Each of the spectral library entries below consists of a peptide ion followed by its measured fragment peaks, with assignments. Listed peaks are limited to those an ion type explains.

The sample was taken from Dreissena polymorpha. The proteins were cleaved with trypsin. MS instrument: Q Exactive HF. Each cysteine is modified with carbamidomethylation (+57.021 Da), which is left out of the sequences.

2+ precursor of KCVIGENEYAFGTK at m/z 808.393
> 120.082 11 (imm. F)
> 129.103 100 (y1-H2O+)
> 133.043 9 (imm. C(cam))
> 136.075 21 (imm. Y)
> 147.113 21 (y1+)
> 232.111 31 (int(CV-CO))
> 248.160 19 (y2+)
> 260.106 34 (int(CV))
> 271.121 9 (b2-H2O+)
> 272.105 12 (b2-NH3+)
> 289.132 29 (b2+)
> 305.182 33 (y3+)
> 360.205 8 (a3+)
> 373.190 6 (int(CVI))
> 388.200 24 (b3+)
> 452.252 41 (y4+)
> 473.289 12 (a4+)
> 501.282 7 (b4+)
> 523.288 27 (y5+)
> 686.348 22 (y6+)
> 929.430 20 (y8+)
> 1058.468 8 (y9+)
> 1115.498 94 (y10+)
> 1228.587 53 (y11+)
> 1327.647 36 (y12+)
> 1487.672 24 (y13+)
Posterior probability: 0.99

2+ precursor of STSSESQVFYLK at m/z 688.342
> 102.056 14 (imm. E)
> 120.081 22 (imm. F)
> 129.102 40 (y1-H2O+)
> 130.087 36 (y1-NH3+)
> 136.076 29 (imm. Y)
> 147.113 67 (y1+)
> 161.092 100 (a2+)
> 171.077 88 (b2-H2O+)
> 189.087 83 (b2+)
> 258.109 56 (b3-H2O+)
> 260.197 56 (y2+)
> 286.103 24 (int(SSE-H2O))
> 304.114 14 (int(SSE))
> 315.167 23 (int(SQV))
> 345.141 17 (b4-H2O+)
> 423.261 62 (y3+)
> 570.330 86 (y4+)
> 669.402 27 (y5+)
> 797.454 18 (y6+)
> 884.490 68 (y7+)
> 1013.533 28 (y8+)
> 1100.561 46 (y9+)
> 1187.594 52 (y10+)
Posterior probability: 0.99

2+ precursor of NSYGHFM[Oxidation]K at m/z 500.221
> 84.081 84 (imm. K-NH3)
> 87.056 55 (a1+)
> 101.107 5 (imm. K)
> 110.072 83 (imm. H)
> 120.081 16 (imm. F)
> 129.102 96 (y1-H2O+)
> 130.086 31 (y1-NH3+)
> 136.076 100 (imm. Y)
> 147.113 31 (y1+)
> 167.093 6 (int(GH-CO))
> 174.087 74 (a2+)
> 184.071 6 (b2-H2O+)
> 195.088 20 (int(GH))
> 202.082 43 (b2+)
> 223.108 32 (int(SY-CO))
> 230.150 12 (y2-CH4SO+)
> 251.101 5 (int(SY))
> 285.133 6 (int(HF))
> 294.148 25 (y2+)
> 295.110 5 (int(FM[Oxidation]))
> 318.150 6 (y5++)
> 342.156 26 (int(GHF))
> 358.152 19 (int(YGH))
> 367.685 7 (y6-CH4SO++)
> 377.217 22 (y3-CH4SO+)
> 399.684 6 (y6++)
> 411.198 6 (y7-CH4SO++)
> 441.217 28 (y3+)
> 443.201 13 (y7++)
> 514.277 7 (y4-CH4SO+)
> 571.298 34 (y5-CH4SO+)
> 578.276 20 (y4+)
> 635.297 33 (y5+)
> 734.364 26 (y6-CH4SO+)
> 798.354 17 (y6+)
> 821.394 15 (y7-CH4SO+)
> 885.391 5 (y7+)
Posterior probability: 0.99

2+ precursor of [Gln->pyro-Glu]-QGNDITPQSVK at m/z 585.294
> 84.081 13 (imm. K-NH3)
> 86.097 41 (imm. L/I)
> 87.055 5 (imm. N)
> 101.071 11 (imm. Q)
> 129.102 22 (y1-H2O+)
> 130.086 12 (y1-NH3+)
> 141.065 2 (a2+)
> 147.113 25 (y1+)
> 169.060 12 (b2+)
> 215.140 9 (int(IT))
> 226.119 22 (int(PQ))
> 230.076 8 (int(ND))
> 246.181 6 (y2+)
> 283.103 77 (b3+)
> 295.141 8 (int(PQS-H2O))
> 297.154 2 (int(QSV-H2O))
> 313.151 15 (int(PQS))
> 315.168 4 (int(QSV))
> 330.164 4 (int(DIT))
> 333.212 34 (y3+)
> 370.135 10 (a4+)
> 380.119 9 (b4-H2O+)
> 381.104 15 (b4-NH3+)
> 398.130 100 (b4+)
> 412.217 8 (int(PQSV))
> 443.261 3 (y4-H2O+)
> 444.246 9 (y8++)
> 461.274 8 (y4+)
> 540.312 6 (y5-H2O+)
> 558.324 87 (y5+)
> 594.250 7 (b6-H2O+)
> 595.241 8 (b6-NH3+)
> 641.365 10 (y6-H2O+)
> 659.372 65 (y6+)
> 772.458 9 (y7+)
Posterior probability: 0.99

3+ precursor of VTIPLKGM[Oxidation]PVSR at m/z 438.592
> 173.129 59 (a2+)
> 175.119 18 (y1+)
> 183.113 39 (b2-H2O+)
> 183.149 100 (int(IP-CO))
> 201.123 41 (b2+)
> 211.144 37 (int(IP))
> 242.186 7 (int(LK))
> 262.150 5 (y2+)
> 296.196 13 (b3-H2O+)
> 334.191 12 (y9+++)
> 339.237 12 (int(PLK))
> 363.713 25 (y7-CH4SO++)
> 395.715 62 (y7++)
> 452.256 26 (y8++)
> 458.275 54 (y4+)
> 468.787 57 (y9-CH4SO++)
> 500.784 77 (y9++)
> 541.308 4 (y5-CH4SO+)
> 543.294 5 (int(PLKGM[Oxidation]))
> 557.323 5 (y10++)
> 598.331 74 (y6-CH4SO+)
> 662.333 60 (y6+)
> 726.425 56 (y7-CH4SO+)
> 790.426 43 (y7+)
> 839.513 26 (y8-CH4SO+)
> 903.504 19 (y8+)
> 936.564 21 (y9-CH4SO+)
> 1000.555 5 (y9+)
Posterior probability: 0.99